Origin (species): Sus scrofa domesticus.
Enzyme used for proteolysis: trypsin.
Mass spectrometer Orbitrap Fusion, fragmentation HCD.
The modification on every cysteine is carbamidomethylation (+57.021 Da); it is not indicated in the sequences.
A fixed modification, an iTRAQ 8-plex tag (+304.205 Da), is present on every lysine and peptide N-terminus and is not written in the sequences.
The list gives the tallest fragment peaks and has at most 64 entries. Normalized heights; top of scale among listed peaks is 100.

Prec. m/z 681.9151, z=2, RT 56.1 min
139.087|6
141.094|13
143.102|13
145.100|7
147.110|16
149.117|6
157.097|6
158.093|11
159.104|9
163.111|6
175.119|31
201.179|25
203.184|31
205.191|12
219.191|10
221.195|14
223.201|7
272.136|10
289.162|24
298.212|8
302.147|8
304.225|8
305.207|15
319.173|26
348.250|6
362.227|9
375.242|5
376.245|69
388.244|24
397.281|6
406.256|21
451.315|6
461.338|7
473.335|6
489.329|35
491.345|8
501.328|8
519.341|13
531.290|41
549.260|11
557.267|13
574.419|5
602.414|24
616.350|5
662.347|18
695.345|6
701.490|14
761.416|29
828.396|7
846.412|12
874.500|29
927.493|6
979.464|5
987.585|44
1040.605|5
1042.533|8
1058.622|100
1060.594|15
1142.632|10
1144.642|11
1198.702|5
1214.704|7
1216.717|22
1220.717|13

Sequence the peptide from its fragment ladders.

The precursor at m/z 681.9151, charge 2+, has a neutral mass of 1361.816 Da.

From a start of water plus a proton (19.018), the y ions read from the C-terminal end:
y1 175.119: +156.101 = R
y3 319.173: +144.054 = maybe G + S; order not shown
y5 549.260: +230.087 = maybe E + T; order not shown
y6 662.347: +113.087 = L/I
y7 761.416: +99.069 = V
y8 874.500: +113.084 = L/I
y9 987.585: +113.085 = L/I
Delta (MH+ - last y): 375.24 = A with the terminal +304.21

b-ion ladder, read starting at the N-terminus, from a single proton (1.007):
b2 489.329: +488.322 = maybe A + L/I, after taking off the terminal +304.21; order not shown
b3 602.414: +113.085 = L/I
b4 701.490: +99.076 = V

Partial sequence: ALLVL[gap 230.087][gap 144.054]R. Read L as L or I.

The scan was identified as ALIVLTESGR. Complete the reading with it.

Gap 230.087 -> TE (230.090)
Gap 144.054 -> SG (144.053)
Its calculated mass is 1361.819 Da, and the precursor gives 1361.816.

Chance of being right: 0.99
Labelled peaks: 158.093 -> y1-NH3+ | 175.119 -> y1+ | 302.147 -> y3-NH3+ | 319.173 -> y3+ | 461.338 -> a2+ | 489.329 -> b2+ | 549.260 -> y5+ | 574.419 -> a3+ | 602.414 -> b3+ | 662.347 -> y6+ | 701.490 -> b4+ | 761.416 -> y7+ | 874.500 -> y8+ | 987.585 -> y9+